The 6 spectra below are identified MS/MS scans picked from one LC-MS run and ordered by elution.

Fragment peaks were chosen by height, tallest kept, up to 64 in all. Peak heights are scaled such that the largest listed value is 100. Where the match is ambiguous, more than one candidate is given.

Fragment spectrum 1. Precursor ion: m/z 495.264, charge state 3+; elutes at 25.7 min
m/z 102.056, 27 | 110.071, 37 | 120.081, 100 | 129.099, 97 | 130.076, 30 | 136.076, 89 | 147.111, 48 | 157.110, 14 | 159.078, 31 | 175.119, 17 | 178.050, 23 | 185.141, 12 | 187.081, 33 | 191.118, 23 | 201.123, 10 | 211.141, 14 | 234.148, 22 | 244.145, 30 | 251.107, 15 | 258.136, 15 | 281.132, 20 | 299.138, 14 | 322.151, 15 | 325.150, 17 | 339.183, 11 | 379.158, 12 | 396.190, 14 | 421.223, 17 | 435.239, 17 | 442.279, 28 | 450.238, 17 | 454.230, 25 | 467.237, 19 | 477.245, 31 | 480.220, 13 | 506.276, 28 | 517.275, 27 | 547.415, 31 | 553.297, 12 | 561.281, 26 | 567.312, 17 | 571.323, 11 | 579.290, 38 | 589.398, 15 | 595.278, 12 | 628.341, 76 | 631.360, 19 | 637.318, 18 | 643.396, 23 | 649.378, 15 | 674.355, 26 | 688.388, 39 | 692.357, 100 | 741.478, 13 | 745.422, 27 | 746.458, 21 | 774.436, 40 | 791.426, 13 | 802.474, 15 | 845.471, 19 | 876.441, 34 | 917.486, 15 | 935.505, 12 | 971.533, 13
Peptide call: EGVHGVLVGEALM(+15.99)R picked at isotope +1 [0.90]
Fragment ions:
m/z 102.056, 27 [a1] | 110.071, 37 [imm(H)] | 120.081, 100 [?] | 129.099, 97 [?] | 130.076, 30 [?] | 136.076, 89 [?] | 147.111, 48 [?] | 157.110, 14 [y1-H2O] | 159.078, 31 [a2] | 175.119, 17 [y1] | 178.050, 23 [?] | 185.141, 12 [?] | 187.081, 33 [?] | 191.118, 23 [?] | 201.123, 10 [?] | 211.141, 14 [?] | 234.148, 22 [?] | 244.145, 30 [?] | 251.107, 15 [?] | 258.136, 15 [?] | 281.132, 20 [?] | 299.138, 14 [?] | 322.151, 15 [y2] | 325.150, 17 [?] | 339.183, 11 [?] | 379.158, 12 [?] | 396.190, 14 [?] | 421.223, 17 [?] | 435.239, 17 [y3] | 442.279, 28 [y4-CH4SO] | 450.238, 17 [?] | 454.230, 25 [?] | 467.237, 19 [?] | 477.245, 31 [?] | 480.220, 13 [b5] | 506.276, 28 [y4] | 517.275, 27 [?] | 547.415, 31 [?] | 553.297, 12 [?] | 561.281, 26 [b6-H2O] | 567.312, 17 [?] | 571.323, 11 [y5-CH4SO] | 579.290, 38 [b6] | 589.398, 15 [?] | 595.278, 12 [?] | 628.341, 76 [y6-CH4SO] | 631.360, 19 [?] | 637.318, 18 [?] | 643.396, 23 [?] | 649.378, 15 [?] | 674.355, 26 [?] | 688.388, 39 [?] | 692.357, 100 [?] | 741.478, 13 [?] | 745.422, 27 [?] | 746.458, 21 [?] | 774.436, 40 [?] | 791.426, 13 [?] | 802.474, 15 [?] | 845.471, 19 [?] | 876.441, 34 [?] | 917.486, 15 [?] | 935.505, 12 [?] | 971.533, 13 [?]

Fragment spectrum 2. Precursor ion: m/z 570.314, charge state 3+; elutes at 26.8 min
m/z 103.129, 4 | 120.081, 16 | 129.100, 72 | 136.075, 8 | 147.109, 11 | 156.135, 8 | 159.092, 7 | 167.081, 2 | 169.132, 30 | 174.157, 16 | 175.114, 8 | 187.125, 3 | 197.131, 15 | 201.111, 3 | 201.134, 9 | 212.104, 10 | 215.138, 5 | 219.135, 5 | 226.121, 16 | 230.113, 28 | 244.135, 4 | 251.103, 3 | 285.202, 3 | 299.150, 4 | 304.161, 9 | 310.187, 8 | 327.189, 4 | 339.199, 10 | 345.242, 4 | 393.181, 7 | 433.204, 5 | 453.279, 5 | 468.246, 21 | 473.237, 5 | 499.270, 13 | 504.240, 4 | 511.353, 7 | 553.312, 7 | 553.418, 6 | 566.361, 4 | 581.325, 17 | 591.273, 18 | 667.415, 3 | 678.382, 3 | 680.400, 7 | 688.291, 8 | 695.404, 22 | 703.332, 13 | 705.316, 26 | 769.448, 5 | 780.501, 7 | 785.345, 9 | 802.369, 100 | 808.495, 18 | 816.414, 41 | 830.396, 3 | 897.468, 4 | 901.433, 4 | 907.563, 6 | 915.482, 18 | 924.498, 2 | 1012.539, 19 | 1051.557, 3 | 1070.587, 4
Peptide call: KVPQLEIVPNSAEER [0.99]
Fragment ions:
m/z 103.129, 4 [?] | 120.081, 16 [?] | 129.100, 72 [?] | 136.075, 8 [?] | 147.109, 11 [?] | 156.135, 8 [?] | 159.092, 7 [?] | 167.081, 2 [?] | 169.132, 30 [?] | 174.157, 16 [?] | 175.114, 8 [?] | 187.125, 3 [?] | 197.131, 15 [?] | 201.111, 3 [?] | 201.134, 9 [?] | 212.104, 10 [?] | 215.138, 5 [?] | 219.135, 5 [?] | 226.121, 16 [?] | 230.113, 28 [?] | 244.135, 4 [?] | 251.103, 3 [?] | 285.202, 3 [?] | 299.150, 4 [?] | 304.161, 9 [y2] | 310.187, 8 [?] | 327.189, 4 [?] | 339.199, 10 [b6-H2O(2+)] | 345.242, 4 [?] | 393.181, 7 [y7-NH3(2+)] | 433.204, 5 [y3] | 453.279, 5 [b4] | 468.246, 21 [int. PQLE] | 473.237, 5 [?] | 499.270, 13 [?] | 504.240, 4 [y4] | 511.353, 7 [?] | 553.312, 7 [?] | 553.418, 6 [?] | 566.361, 4 [b5] | 581.325, 17 [int. PQLEI] | 591.273, 18 [y5] | 667.415, 3 [a6] | 678.382, 3 [b6-NH3] | 680.400, 7 [int. PQLEIV] | 688.291, 8 [y6-NH3] | 695.404, 22 [b6] | 703.332, 13 [?] | 705.316, 26 [y6] | 769.448, 5 [?] | 780.501, 7 [a7] | 785.345, 9 [y7-NH3] | 802.369, 100 [y7] | 808.495, 18 [b7] | 816.414, 41 [?] | 830.396, 3 [?] | 897.468, 4 [?] | 901.433, 4 [y8] | 907.563, 6 [b8] | 915.482, 18 [?] | 924.498, 2 [?] | 1012.539, 19 [?] | 1051.557, 3 [?] | 1070.587, 4 [?]

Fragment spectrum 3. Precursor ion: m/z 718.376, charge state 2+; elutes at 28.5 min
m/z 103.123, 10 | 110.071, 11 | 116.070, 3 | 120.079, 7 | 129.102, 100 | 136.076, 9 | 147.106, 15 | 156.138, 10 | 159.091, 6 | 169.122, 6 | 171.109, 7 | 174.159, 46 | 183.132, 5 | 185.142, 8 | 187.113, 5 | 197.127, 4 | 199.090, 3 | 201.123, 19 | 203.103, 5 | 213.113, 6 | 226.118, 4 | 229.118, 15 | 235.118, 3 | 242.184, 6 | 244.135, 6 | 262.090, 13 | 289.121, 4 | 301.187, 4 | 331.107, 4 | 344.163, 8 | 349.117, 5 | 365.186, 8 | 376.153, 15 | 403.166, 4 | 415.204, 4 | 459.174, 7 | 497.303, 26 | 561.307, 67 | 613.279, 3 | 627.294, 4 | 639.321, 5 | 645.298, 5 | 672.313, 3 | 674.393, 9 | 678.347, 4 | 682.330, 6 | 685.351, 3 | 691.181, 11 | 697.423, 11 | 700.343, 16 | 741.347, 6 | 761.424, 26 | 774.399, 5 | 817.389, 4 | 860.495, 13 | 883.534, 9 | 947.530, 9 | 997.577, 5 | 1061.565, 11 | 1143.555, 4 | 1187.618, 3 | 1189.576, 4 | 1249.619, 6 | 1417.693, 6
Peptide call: EIMNSVSIPVM(+15.99)AK picked at isotope +1 [0.90]
Fragment ions:
m/z 103.123, 10 [?] | 110.071, 11 [?] | 116.070, 3 [?] | 120.079, 7 [?] | 129.102, 100 [y1-H2O] | 136.076, 9 [?] | 147.106, 15 [?] | 156.138, 10 [?] | 159.091, 6 [?] | 169.122, 6 [?] | 171.109, 7 [?] | 174.159, 46 [?] | 183.132, 5 [?] | 185.142, 8 [?] | 187.113, 5 [?] | 197.127, 4 [?] | 199.090, 3 [?] | 201.123, 19 [y2-NH3] | 203.103, 5 [?] | 213.113, 6 [?] | 226.118, 4 [?] | 229.118, 15 [?] | 235.118, 3 [?] | 242.184, 6 [?] | 244.135, 6 [?] | 262.090, 13 [?] | 289.121, 4 [?] | 301.187, 4 [y3-CH4SO] | 331.107, 4 [?] | 344.163, 8 [int. PVM(+15.99)] | 349.117, 5 [?] | 365.186, 8 [y3] | 376.153, 15 [?] | 403.166, 4 [?] | 415.204, 4 [int. PVM(+15.99)A] | 459.174, 7 [?] | 497.303, 26 [?] | 561.307, 67 [y5] | 613.279, 3 [?] | 627.294, 4 [?] | 639.321, 5 [?] | 645.298, 5 [?] | 672.313, 3 [?] | 674.393, 9 [y6] | 678.347, 4 [?] | 682.330, 6 [?] | 685.351, 3 [?] | 691.181, 11 [?] | 697.423, 11 [y7-CH4SO] | 700.343, 16 [?] | 741.347, 6 [?] | 761.424, 26 [y7] | 774.399, 5 [?] | 817.389, 4 [?] | 860.495, 13 [y8] | 883.534, 9 [?] | 947.530, 9 [y9] | 997.577, 5 [y10-CH4SO] | 1061.565, 11 [y10] | 1143.555, 4 [?] | 1187.618, 3 [?] | 1189.576, 4 [?] | 1249.619, 6 [?] | 1417.693, 6 [?]

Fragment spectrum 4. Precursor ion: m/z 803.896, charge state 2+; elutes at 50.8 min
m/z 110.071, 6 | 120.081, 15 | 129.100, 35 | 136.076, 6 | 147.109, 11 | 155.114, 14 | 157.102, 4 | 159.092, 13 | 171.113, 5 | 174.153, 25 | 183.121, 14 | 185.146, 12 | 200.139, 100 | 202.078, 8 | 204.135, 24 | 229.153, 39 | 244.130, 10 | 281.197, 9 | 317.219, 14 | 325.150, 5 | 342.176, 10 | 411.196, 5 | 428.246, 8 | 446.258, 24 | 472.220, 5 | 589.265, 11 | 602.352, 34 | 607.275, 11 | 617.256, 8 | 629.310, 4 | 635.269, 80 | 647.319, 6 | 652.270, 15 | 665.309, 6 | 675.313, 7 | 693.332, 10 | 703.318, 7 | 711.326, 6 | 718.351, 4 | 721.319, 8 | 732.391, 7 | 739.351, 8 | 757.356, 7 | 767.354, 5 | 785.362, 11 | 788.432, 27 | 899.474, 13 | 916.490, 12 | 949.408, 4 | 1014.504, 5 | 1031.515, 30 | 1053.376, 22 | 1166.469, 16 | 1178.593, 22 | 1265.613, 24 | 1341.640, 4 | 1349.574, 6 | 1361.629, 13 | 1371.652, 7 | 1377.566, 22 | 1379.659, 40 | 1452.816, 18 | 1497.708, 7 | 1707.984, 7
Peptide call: NINSFDQWGVELGK [0.99]
Fragment ions:
m/z 110.071, 6 [?] | 120.081, 15 [imm(F)] | 129.100, 35 [?] | 136.076, 6 [?] | 147.109, 11 [?] | 155.114, 14 [?] | 157.102, 4 [?] | 159.092, 13 [imm(W)] | 171.113, 5 [int. LG] | 174.153, 25 [?] | 183.121, 14 [?] | 185.146, 12 [?] | 200.139, 100 [a2] | 202.078, 8 [?] | 204.135, 24 [y2] | 229.153, 39 [?] | 244.130, 10 [?] | 281.197, 9 [?] | 317.219, 14 [y3] | 325.150, 5 [b3-NH3] | 342.176, 10 [b3] | 411.196, 5 [b4-H2O] | 428.246, 8 [?] | 446.258, 24 [y4] | 472.220, 5 [int. WGVE] | 589.265, 11 [?] | 602.352, 34 [y6] | 607.275, 11 [?] | 617.256, 8 [?] | 629.310, 4 [?] | 635.269, 80 [?] | 647.319, 6 [?] | 652.270, 15 [?] | 665.309, 6 [?] | 675.313, 7 [?] | 693.332, 10 [?] | 703.318, 7 [?] | 711.326, 6 [?] | 718.351, 4 [?] | 721.319, 8 [?] | 732.391, 7 [?] | 739.351, 8 [?] | 757.356, 7 [?] | 767.354, 5 [?] | 785.362, 11 [?] | 788.432, 27 [y7] | 899.474, 13 [?] | 916.490, 12 [y8] | 949.408, 4 [?] | 1014.504, 5 [?] | 1031.515, 30 [y9] | 1053.376, 22 [?] | 1166.469, 16 [?] | 1178.593, 22 [y10] | 1265.613, 24 [y11] | 1341.640, 4 [?] | 1349.574, 6 [?] | 1361.629, 13 [?] | 1371.652, 7 [?] | 1377.566, 22 [?] | 1379.659, 40 [y12] | 1452.816, 18 [?] | 1497.708, 7 [?] | 1707.984, 7 [?]

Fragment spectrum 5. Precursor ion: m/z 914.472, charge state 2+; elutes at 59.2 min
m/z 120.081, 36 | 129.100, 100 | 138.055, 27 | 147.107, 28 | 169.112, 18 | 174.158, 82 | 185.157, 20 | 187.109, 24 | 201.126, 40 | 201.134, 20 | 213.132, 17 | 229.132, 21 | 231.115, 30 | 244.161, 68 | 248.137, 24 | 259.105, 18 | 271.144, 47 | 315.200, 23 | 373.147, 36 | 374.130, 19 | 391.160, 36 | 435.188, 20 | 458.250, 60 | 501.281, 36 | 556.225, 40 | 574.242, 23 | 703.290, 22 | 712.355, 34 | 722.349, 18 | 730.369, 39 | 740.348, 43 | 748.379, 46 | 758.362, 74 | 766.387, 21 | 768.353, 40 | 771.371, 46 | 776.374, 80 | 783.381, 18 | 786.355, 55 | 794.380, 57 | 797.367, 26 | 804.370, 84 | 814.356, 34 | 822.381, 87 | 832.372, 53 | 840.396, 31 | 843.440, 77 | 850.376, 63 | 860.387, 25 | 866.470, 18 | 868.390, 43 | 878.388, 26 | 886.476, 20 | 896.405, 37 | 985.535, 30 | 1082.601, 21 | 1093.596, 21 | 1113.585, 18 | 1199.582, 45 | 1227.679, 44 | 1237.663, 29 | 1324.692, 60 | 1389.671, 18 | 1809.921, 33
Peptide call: QFDISSGNLQFYLAPK [0.90]
Fragment ions:
m/z 120.081, 36 [imm(F)] | 129.100, 100 [y1-H2O] | 138.055, 27 [?] | 147.107, 28 [?] | 169.112, 18 [?] | 174.158, 82 [?] | 185.157, 20 [?] | 187.109, 24 [?] | 201.126, 40 [?] | 201.134, 20 [?] | 213.132, 17 [?] | 229.132, 21 [?] | 231.115, 30 [?] | 244.161, 68 [y2] | 248.137, 24 [a2] | 259.105, 18 [b2-NH3] | 271.144, 47 [?] | 315.200, 23 [y3] | 373.147, 36 [b3-H2O] | 374.130, 19 [b3-NH3] | 391.160, 36 [b3] | 435.188, 20 [?] | 458.250, 60 [?] | 501.281, 36 [?] | 556.225, 40 [?] | 574.242, 23 [b5-NH3] | 703.290, 22 [?] | 712.355, 34 [?] | 722.349, 18 [?] | 730.369, 39 [?] | 740.348, 43 [?] | 748.379, 46 [?] | 758.362, 74 [?] | 766.387, 21 [?] | 768.353, 40 [?] | 771.371, 46 [?] | 776.374, 80 [?] | 783.381, 18 [?] | 786.355, 55 [?] | 794.380, 57 [?] | 797.367, 26 [?] | 804.370, 84 [?] | 814.356, 34 [?] | 822.381, 87 [?] | 832.372, 53 [?] | 840.396, 31 [?] | 843.440, 77 [?] | 850.376, 63 [?] | 860.387, 25 [?] | 866.470, 18 [y7] | 868.390, 43 [?] | 878.388, 26 [?] | 886.476, 20 [?] | 896.405, 37 [?] | 985.535, 30 [?] | 1082.601, 21 [?] | 1093.596, 21 [y9] | 1113.585, 18 [?] | 1199.582, 45 [?] | 1227.679, 44 [?] | 1237.663, 29 [y11] | 1324.692, 60 [y12] | 1389.671, 18 [?] | 1809.921, 33 [?]

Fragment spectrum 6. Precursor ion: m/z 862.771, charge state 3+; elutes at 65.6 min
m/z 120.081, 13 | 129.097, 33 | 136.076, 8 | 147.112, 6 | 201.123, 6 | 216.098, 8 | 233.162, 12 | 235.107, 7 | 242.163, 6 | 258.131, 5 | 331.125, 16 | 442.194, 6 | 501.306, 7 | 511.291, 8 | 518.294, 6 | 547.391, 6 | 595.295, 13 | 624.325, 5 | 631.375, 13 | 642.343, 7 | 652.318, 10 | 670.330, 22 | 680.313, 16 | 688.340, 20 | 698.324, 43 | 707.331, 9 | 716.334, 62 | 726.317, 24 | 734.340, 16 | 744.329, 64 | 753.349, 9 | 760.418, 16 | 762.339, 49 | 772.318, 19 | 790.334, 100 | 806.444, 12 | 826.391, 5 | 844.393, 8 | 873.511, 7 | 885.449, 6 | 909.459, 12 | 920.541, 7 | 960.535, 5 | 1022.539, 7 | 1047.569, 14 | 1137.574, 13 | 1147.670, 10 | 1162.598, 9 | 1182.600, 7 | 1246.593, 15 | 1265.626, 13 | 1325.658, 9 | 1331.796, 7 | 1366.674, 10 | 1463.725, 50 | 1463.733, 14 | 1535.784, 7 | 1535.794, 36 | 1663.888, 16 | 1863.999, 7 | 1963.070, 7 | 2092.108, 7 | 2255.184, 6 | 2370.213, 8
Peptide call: TNDYEVSIKPLYDSSLEILTER picked at isotope +1 [0.99]
Fragment ions:
m/z 120.081, 13 [?] | 129.097, 33 [?] | 136.076, 8 [imm(Y)] | 147.112, 6 [?] | 201.123, 6 [?] | 216.098, 8 [b2] | 233.162, 12 [?] | 235.107, 7 [?] | 242.163, 6 [?] | 258.131, 5 [?] | 331.125, 16 [b3] | 442.194, 6 [?] | 501.306, 7 [?] | 511.291, 8 [?] | 518.294, 6 [y4] | 547.391, 6 [?] | 595.295, 13 [?] | 624.325, 5 [?] | 631.375, 13 [y5] | 642.343, 7 [?] | 652.318, 10 [?] | 670.330, 22 [?] | 680.313, 16 [?] | 688.340, 20 [?] | 698.324, 43 [?] | 707.331, 9 [?] | 716.334, 62 [?] | 726.317, 24 [?] | 734.340, 16 [?] | 744.329, 64 [?] | 753.349, 9 [?] | 760.418, 16 [y6] | 762.339, 49 [?] | 772.318, 19 [?] | 790.334, 100 [?] | 806.444, 12 [?] | 826.391, 5 [?] | 844.393, 8 [?] | 873.511, 7 [y7] | 885.449, 6 [?] | 909.459, 12 [?] | 920.541, 7 [?] | 960.535, 5 [y8] | 1022.539, 7 [?] | 1047.569, 14 [y9] | 1137.574, 13 [?] | 1147.670, 10 [?] | 1162.598, 9 [y10] | 1182.600, 7 [?] | 1246.593, 15 [?] | 1265.626, 13 [?] | 1325.658, 9 [y11] | 1331.796, 7 [?] | 1366.674, 10 [?] | 1463.725, 50 [?] | 1463.733, 14 [?] | 1535.784, 7 [?] | 1535.794, 36 [y13] | 1663.888, 16 [y14] | 1863.999, 7 [y16] | 1963.070, 7 [y17] | 2092.108, 7 [y18] | 2255.184, 6 [y19] | 2370.213, 8 [y20]

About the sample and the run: The protease here was trypsin.